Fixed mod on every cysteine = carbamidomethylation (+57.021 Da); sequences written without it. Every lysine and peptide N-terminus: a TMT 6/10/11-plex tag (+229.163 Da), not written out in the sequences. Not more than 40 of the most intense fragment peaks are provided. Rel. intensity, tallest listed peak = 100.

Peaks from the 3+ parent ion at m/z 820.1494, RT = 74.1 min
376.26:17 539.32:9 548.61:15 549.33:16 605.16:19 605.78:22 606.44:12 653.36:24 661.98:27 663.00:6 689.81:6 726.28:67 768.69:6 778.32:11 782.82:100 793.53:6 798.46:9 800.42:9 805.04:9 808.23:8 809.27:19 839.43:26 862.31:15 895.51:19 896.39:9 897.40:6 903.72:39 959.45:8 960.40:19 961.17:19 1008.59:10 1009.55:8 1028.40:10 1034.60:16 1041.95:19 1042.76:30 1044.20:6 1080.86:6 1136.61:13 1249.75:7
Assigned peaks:
376.26 → y1+
539.32 → y2+
653.36 → y3+
895.51 → y5+
1008.59 → y6+
1136.61 → y7+
1249.75 → y8+
800.42 → y11++
959.45 → b7+
548.61 → b8++
605.78 → b9++
661.98 → b10++
726.28 → b11++
782.82 → b12++
839.43 → b13++
903.72 → b14++
960.40 → b15++
1041.95 → b16++
896.39 → y5+ isotope
Shortlist: {"VITESTVHLIQLLENYK": "99%"}
Elemental formula: C107[13C]8H190N24[15N]2O32
Monoisotopic mass: 2457.4249 Da
Mass error: +0.6 ppm
Explained intensity: 65%
Cleavages seen: 11 of 16
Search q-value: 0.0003
Neutral mass: 2457.426 Da

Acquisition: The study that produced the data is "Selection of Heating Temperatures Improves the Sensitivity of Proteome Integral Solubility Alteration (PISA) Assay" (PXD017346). Organism: Homo sapiens. Sample details: material: cell line lysate. Enzyme used for proteolysis: trypsin. Tandem mass spectra were obtained on Orbitrap Fusion by means of CID fragmentation. The fragment scans are low resolution (about ±0.5 m/z).